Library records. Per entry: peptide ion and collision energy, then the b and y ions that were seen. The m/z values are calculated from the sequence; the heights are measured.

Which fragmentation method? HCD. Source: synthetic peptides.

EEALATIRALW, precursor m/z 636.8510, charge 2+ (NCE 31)
1068.605 14 b10
1014.609 30 y9
955.521 6 b9
943.572 27 y8
884.484 3 b8
830.488 100 y7
759.451 64 y6
658.404 21 y5
545.319 15 y4
514.251 3 b5
478.264 1 b9^2+
443.214 6 b4
330.130 41 b3
318.181 4 y2
259.092 27 b2
205.097 20 y1

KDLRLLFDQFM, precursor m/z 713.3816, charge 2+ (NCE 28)
1297.661 5 y10
1276.705 4 b10
1182.634 8 y9
1129.636 35 b9
1069.550 2 y8
1001.578 33 b8
886.551 23 b7
800.365 1 y6
739.482 22 b6
687.281 5 y5
638.856 100 b10^2+
626.398 6 b5
565.322 92 b9^2+
540.212 5 y4
513.314 6 b4
501.293 36 b8^2+
443.779 3 b7^2+
425.185 14 y3
357.213 2 b3
297.127 55 y2
244.129 10 b2
150.058 25 y1

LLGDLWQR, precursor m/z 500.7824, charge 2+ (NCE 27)
887.473 15 y7
774.389 100 y6
717.368 5 y5
602.341 13 y4
489.257 10 y3
444.240 6 y7^2+
399.224 4 b4
303.178 3 y2
284.197 2 b3
227.175 23 b2
175.119 3 y1

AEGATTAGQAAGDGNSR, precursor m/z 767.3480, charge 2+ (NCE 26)
1333.609 5 y15
1276.588 1 y14
1272.545 2 b15
1205.551 25 y13
1104.503 37 y12
1101.481 3 b13
1003.455 51 y11
986.454 7 b12
932.418 100 y10
929.432 13 b11
875.397 17 y9
858.395 19 b10
787.358 14 b9
747.338 53 y8
731.829 4 y16^2+
676.301 51 y7
667.308 22 y15^2+
659.299 7 b8
638.797 4 y14^2+
605.264 58 y6
603.279 17 y13^2+
602.278 18 b7
552.755 3 y12^2+
548.242 23 y5
531.241 12 b6
502.231 2 y11^2+
433.215 18 y4
430.193 13 b5
376.194 4 y3
329.146 16 b4
262.151 5 y2
258.108 14 b3
201.087 6 b2
175.119 3 y1

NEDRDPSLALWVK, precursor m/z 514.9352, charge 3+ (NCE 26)
998.454 5 b9
927.417 7 b8
913.551 5 y8
816.498 8 y7
814.333 26 b7
729.466 47 y6
714.878 25 y12^2+
650.356 75 y11^2+
630.248 17 b5
616.382 100 y5
592.843 6 y10^2+
545.345 36 y4
457.279 7 y8^2+
432.261 28 y3
365.237 9 y6^2+
364.154 5 b6^2+
315.628 7 b5^2+
308.694 6 y5^2+
246.181 11 y2
244.093 9 b2
147.113 16 y1

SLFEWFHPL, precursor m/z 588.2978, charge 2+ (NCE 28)
975.472 100 y7
947.441 2 b7
828.404 56 y6
810.382 11 b6
699.361 72 y5
663.314 3 b5
513.282 22 y4
488.240 19 y7^2+
477.234 7 b4
366.214 28 y3
350.184 1 y5^2+
348.192 19 b3
257.145 2 y4^2+
229.155 23 y2
201.123 62 b2

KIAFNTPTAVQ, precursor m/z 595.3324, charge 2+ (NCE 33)
1043.588 8 b10
944.520 15 b9
873.483 4 b8
675.382 7 b6
574.335 2 b5
515.282 5 y5
472.764 1 b9^2+
460.292 2 b4
437.245 2 b8^2+
317.182 1 y3
313.223 3 b3
246.145 26 y2
242.186 1 b2
147.076 100 y1

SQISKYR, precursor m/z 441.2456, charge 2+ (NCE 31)
794.452 2 y6
666.393 100 y5
553.309 85 y4
466.277 32 y3
397.730 6 y6^2+
338.182 9 y2
333.700 8 y5^2+
329.182 12 b3
277.158 2 y4^2+
216.098 74 b2
175.119 62 y1

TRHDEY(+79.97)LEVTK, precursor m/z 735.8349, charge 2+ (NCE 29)
1324.557 19 b10
1223.509 70 b9
1213.514 16 y9
1124.441 72 b8
1076.455 7 y8
995.398 8 b7
961.428 17 y7
882.314 6 b6
662.782 21 b10^2+
612.258 26 b9^2+
562.724 100 b8^2+
510.242 26 b4
498.203 15 b7^2+
441.661 23 b6^2+
347.229 26 y3
258.156 15 b2
248.160 75 y2
147.113 33 y1

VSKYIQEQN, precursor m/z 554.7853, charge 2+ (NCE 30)
1009.495 29 y8
976.510 18 b8
922.463 21 y7
848.451 21 b7
719.409 28 b6
631.305 7 y5
591.350 45 b5
518.221 23 y4
478.266 43 b4
424.729 18 b7^2+
390.162 14 y3
360.208 5 b6^2+
315.203 14 b3
261.119 36 y2
187.108 31 b2
133.061 100 y1